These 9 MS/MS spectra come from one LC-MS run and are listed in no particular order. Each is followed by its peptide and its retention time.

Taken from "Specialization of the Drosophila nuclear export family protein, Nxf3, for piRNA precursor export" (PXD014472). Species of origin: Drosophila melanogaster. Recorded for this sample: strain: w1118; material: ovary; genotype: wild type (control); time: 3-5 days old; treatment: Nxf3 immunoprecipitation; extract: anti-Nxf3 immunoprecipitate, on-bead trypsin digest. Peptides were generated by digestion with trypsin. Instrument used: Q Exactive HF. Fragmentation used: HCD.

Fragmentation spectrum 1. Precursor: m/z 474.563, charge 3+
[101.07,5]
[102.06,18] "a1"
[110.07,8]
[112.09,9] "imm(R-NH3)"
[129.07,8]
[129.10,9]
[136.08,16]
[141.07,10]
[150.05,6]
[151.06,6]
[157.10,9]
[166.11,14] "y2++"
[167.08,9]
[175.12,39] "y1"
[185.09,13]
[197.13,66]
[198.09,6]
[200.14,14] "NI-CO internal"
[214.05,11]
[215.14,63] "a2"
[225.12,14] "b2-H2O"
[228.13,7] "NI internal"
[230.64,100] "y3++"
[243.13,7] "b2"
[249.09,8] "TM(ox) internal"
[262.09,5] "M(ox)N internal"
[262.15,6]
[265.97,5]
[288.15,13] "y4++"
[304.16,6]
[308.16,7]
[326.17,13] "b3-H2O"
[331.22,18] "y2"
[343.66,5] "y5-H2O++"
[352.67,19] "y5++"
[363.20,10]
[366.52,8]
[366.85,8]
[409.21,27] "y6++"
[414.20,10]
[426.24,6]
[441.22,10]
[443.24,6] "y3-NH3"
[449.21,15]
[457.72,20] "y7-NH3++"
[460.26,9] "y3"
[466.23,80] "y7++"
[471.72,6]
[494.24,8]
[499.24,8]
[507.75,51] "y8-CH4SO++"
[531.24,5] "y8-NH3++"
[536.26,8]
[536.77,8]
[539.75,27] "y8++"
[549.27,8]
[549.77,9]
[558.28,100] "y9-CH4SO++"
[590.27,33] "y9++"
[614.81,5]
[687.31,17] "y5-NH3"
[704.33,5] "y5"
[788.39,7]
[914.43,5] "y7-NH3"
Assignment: ELTM(ox)NIEDERR
Confidence: 0.99
Other possibilities: nothing close
Elution time: 22.7 minutes

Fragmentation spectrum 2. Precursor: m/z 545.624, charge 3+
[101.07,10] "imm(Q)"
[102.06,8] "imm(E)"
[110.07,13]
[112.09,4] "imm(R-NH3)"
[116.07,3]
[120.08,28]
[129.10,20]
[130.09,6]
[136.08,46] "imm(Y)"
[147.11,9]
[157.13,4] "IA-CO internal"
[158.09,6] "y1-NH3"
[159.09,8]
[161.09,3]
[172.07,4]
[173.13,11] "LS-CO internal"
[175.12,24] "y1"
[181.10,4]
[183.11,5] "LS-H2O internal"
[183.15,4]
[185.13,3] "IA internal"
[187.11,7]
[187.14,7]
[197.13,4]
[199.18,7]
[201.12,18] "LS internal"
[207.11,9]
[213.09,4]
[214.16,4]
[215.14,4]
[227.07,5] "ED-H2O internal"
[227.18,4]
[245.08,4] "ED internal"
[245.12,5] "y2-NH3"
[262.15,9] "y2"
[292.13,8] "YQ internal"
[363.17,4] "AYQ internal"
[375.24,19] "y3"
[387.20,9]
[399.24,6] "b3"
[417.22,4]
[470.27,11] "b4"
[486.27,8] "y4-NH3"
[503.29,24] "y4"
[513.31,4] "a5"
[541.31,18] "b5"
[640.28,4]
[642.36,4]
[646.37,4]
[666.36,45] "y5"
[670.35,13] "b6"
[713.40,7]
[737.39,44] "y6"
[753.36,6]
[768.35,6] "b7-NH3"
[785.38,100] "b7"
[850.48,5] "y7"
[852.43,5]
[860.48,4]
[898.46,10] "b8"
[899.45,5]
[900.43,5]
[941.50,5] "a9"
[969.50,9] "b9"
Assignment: RIEAAEDIAYQLSR
Confidence: 0.99
Other possibilities: nothing close
Elution time: 47.3 minutes

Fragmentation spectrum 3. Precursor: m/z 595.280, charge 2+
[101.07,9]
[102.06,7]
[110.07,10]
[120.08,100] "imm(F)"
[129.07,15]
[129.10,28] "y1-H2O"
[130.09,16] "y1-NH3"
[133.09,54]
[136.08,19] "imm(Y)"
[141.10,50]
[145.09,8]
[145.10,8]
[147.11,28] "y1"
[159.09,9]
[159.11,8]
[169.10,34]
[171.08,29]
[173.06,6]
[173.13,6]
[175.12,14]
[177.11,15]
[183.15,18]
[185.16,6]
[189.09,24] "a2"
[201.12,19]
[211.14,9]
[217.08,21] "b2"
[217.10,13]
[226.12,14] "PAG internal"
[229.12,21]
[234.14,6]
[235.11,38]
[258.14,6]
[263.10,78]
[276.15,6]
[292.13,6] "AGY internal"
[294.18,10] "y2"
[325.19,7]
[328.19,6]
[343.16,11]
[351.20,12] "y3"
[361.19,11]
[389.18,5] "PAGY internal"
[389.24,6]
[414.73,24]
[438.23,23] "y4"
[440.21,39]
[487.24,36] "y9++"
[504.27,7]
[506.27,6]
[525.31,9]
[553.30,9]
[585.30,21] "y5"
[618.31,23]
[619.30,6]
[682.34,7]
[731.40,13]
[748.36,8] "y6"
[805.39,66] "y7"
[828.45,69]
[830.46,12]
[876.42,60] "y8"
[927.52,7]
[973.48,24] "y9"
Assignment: TDPAGYFSGFK
Confidence: 0.99
Other possibilities: nothing close
Looks chimeric with: FDVPINDIEK (2+, m/z 595.31): 263.10 is b2; 276.15 is y2; 389.24 is y3; 504.27 is y4; 618.31 is y5; 731.40 is y6; 828.45 is y7; 927.52 is y8
Elution time: 48.5 minutes

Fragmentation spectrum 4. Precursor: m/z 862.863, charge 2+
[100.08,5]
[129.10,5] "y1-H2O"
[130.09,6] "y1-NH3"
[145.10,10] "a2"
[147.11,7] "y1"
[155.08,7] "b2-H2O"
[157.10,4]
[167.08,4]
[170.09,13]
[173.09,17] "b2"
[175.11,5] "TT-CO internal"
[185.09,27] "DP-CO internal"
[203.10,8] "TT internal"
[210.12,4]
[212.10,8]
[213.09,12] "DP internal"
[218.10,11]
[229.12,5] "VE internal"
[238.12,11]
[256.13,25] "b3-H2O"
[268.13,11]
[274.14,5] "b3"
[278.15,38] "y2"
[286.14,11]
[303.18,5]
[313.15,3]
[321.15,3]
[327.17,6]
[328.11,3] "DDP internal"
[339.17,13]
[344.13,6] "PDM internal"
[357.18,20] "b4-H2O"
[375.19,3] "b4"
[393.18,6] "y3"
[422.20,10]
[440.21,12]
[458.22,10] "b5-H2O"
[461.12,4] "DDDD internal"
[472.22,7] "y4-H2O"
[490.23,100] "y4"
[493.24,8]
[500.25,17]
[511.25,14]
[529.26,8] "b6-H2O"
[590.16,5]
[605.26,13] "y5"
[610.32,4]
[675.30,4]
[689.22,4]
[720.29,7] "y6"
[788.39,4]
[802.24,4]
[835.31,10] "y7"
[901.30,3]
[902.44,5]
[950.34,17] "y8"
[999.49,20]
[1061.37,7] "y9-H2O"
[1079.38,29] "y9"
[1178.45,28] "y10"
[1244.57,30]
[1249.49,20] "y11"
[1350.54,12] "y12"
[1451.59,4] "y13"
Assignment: ATTTTAVEDDDDPDMK
Confidence: 0.99
Other possibilities: nothing close
Elution time: 26.3 minutes

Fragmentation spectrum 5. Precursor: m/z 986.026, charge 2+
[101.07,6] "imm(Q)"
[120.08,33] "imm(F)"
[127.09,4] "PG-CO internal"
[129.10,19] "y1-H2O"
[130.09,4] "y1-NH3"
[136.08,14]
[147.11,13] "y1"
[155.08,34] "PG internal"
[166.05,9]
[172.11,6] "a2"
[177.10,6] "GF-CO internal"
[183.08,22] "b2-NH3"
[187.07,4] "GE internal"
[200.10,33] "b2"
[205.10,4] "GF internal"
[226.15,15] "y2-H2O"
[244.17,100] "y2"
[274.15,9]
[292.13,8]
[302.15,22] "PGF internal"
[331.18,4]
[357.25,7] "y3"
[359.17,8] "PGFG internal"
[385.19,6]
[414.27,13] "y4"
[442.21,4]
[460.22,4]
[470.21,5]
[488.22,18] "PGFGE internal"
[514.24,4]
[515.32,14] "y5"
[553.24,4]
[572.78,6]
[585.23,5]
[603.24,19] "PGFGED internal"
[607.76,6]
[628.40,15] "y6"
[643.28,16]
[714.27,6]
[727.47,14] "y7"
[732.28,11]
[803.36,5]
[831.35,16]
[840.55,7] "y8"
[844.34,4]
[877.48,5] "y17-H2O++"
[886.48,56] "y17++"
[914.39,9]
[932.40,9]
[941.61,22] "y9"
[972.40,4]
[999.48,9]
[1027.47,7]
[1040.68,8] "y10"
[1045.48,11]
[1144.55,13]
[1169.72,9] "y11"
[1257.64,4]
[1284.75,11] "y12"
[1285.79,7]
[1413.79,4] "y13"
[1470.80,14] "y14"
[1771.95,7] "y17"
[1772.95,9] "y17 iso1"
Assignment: AQPGFGEDEVTIVLTGLPK
Confidence: 0.99
Other possibilities: nothing close
Elution time: 70.0 minutes

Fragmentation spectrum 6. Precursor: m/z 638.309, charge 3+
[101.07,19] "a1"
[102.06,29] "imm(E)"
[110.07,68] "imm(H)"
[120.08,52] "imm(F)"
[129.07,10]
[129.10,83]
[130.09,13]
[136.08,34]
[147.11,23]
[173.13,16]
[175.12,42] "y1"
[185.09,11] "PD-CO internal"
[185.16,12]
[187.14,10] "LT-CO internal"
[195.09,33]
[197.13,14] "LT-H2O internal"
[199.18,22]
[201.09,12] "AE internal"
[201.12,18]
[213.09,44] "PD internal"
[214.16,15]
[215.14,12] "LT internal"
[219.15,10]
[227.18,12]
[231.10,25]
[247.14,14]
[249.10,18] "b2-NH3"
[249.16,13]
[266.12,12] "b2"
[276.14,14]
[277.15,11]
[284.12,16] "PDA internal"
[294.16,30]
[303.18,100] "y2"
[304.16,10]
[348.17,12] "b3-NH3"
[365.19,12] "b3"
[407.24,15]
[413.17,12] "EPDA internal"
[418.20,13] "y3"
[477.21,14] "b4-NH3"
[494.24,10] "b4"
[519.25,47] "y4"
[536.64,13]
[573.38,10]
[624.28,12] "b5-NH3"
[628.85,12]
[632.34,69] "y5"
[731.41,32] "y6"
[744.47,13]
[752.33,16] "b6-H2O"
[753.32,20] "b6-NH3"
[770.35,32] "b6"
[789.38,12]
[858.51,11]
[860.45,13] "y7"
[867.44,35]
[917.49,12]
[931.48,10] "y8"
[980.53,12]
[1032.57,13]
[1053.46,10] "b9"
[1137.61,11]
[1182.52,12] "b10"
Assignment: QHVEFEPDAEVLTDQR
Confidence: 0.99
Other possibilities: nothing close
Looks chimeric with: HGVIPLSTYMR (2+, m/z 637.34): 195.09 is b2; 294.16 is b3; 407.24 is b4; 867.44 is y7; 980.53 is y8
Elution time: 42.8 minutes

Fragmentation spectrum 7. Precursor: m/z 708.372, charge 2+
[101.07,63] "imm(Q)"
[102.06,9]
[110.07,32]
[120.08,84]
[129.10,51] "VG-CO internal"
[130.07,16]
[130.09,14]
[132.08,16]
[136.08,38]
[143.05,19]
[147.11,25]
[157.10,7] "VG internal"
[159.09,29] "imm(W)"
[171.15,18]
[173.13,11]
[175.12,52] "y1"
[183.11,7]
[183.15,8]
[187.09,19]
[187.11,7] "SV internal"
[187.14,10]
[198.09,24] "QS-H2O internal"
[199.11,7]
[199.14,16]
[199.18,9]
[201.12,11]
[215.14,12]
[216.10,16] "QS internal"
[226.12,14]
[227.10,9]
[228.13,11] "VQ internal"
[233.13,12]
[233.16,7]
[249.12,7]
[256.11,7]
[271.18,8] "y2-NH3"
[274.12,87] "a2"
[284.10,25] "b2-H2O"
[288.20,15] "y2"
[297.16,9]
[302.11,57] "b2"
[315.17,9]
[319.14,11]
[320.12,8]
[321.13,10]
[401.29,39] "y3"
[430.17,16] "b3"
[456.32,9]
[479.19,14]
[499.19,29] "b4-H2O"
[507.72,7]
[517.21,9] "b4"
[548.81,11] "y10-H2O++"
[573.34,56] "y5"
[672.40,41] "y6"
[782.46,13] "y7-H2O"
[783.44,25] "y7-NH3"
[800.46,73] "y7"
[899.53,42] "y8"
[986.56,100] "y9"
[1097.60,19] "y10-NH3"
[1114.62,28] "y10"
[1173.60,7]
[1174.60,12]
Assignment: DWQSVQVGDIIR
Confidence: 0.99
Other possibilities: nothing close
Elution time: 58.2 minutes

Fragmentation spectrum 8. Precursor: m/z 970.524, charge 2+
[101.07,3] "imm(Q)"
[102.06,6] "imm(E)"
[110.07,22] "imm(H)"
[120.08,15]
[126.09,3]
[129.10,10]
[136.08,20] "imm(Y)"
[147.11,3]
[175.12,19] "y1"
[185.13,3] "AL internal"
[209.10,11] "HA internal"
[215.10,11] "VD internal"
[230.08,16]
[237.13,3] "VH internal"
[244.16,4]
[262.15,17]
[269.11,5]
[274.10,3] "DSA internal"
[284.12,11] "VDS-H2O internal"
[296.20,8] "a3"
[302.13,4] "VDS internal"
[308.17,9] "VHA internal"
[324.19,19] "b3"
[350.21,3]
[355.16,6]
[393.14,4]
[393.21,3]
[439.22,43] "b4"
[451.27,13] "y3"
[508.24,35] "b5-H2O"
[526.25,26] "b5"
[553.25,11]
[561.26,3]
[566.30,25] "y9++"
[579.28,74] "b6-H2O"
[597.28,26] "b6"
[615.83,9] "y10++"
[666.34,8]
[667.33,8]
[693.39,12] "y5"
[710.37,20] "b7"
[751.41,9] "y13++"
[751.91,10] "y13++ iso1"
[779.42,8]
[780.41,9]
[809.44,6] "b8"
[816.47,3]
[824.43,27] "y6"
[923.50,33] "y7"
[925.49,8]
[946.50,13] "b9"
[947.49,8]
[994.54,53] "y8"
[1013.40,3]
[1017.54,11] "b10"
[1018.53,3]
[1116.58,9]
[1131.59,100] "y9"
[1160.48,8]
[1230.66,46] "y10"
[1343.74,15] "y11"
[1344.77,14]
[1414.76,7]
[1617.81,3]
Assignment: (pyro)-QLVDSALVHAVMLEYLR
Confidence: 0.99
Other possibilities: nothing close
Elution time: 87.1 minutes

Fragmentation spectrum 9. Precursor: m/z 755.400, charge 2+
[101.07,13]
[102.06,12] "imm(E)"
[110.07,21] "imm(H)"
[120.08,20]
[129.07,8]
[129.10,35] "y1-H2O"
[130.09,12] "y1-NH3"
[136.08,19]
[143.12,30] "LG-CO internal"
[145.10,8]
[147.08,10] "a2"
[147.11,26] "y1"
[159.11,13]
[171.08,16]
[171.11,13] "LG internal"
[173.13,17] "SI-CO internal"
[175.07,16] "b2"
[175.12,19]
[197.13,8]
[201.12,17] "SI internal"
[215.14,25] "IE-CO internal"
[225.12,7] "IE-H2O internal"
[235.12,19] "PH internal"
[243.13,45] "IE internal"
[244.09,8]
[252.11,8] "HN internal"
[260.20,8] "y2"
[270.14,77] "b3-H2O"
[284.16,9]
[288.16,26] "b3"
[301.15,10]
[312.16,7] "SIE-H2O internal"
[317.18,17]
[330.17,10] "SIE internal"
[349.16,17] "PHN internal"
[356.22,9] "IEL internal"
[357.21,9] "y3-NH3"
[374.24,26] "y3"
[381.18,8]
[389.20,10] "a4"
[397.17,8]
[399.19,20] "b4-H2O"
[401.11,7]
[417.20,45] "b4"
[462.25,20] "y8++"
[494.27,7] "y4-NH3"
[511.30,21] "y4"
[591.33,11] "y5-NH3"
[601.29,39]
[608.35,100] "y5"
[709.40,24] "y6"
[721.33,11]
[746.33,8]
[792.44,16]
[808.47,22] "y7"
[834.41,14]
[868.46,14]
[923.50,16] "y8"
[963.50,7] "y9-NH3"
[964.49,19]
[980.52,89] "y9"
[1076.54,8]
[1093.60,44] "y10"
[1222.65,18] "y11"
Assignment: SSIELGDVTPHNIK
Confidence: 0.99
Other possibilities: nothing close
Elution time: 37.3 minutes